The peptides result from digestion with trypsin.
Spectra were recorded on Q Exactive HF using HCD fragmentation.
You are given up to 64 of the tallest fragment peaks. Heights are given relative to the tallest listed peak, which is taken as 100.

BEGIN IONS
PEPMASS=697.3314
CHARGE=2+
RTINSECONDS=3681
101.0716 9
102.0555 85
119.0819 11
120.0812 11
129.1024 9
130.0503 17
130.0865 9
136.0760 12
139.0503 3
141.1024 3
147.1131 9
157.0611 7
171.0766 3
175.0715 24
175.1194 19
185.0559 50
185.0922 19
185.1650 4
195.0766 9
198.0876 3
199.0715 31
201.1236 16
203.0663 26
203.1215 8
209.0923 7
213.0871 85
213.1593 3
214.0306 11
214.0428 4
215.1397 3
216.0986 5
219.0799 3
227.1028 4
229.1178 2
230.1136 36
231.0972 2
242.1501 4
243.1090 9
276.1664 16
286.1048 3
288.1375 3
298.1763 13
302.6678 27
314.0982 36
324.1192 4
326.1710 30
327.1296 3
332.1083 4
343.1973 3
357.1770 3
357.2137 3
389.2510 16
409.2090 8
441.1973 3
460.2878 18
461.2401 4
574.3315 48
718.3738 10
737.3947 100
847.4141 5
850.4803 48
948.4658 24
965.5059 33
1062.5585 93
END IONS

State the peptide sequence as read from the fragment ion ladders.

The 2+ precursor at m/z 697.3314 corresponds to a neutral mass of 1392.648 Da.

For the y series, read from the C-terminus and start from water plus a proton (19.018):
y1 175.1194: +156.1016 = R
y2 276.1664: +101.0470 = T
y3 389.2510: +113.0846 = L/I
y4 460.2878: +71.0368 = A
y5 574.3315: +114.0437 = N
y6 737.3947: +163.0632 = Y
y7 850.4803: +113.0856 = L/I
y8 965.5059: +115.0256 = D
y9 1062.5585: +97.0526 = P
From the last y ion up to MH+: 331.10 = residues left unassigned

Here is the b series, read from the N-terminus and starting from a proton (1.007):
b2 203.0663: +202.0590 = a gap that could be A + M, or C + V, or D + S
b3 332.1083: +129.0420 = E

Reading, N- to C-terminus: [202.0590]EPDLYNALTR (unresolved stretches are given as masses). Read L as L or I.

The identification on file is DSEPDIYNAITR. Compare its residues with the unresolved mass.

The gap of 202.0590 is DS, calculated 202.059.
The peptide's calculated mass is 1392.652 Da.

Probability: 0.90
Annotated peaks: 175.1194 [y1], 276.1664 [y2], 389.2510 [y3], 460.2878 [y4], 574.3315 [y5], 737.3947 [y6], 850.4803 [y7], 965.5059 [y8], 1062.5585 [y9], 203.0663 [b2], 332.1083 [b3], 185.0559 [b2-H2O], 314.0982 [b3-H2O], 175.0715 [a2], 185.0922 [PD-CO internal], 201.1236 [DI-CO internal], 209.0923 [EP-H2O internal], 213.0871 [PD internal], 215.1397 [IT internal], 227.1028 [EP internal], 229.1178 [DI internal], 326.1710 [PDI internal], 102.0555 [immonium E], 136.0760 [immonium Y]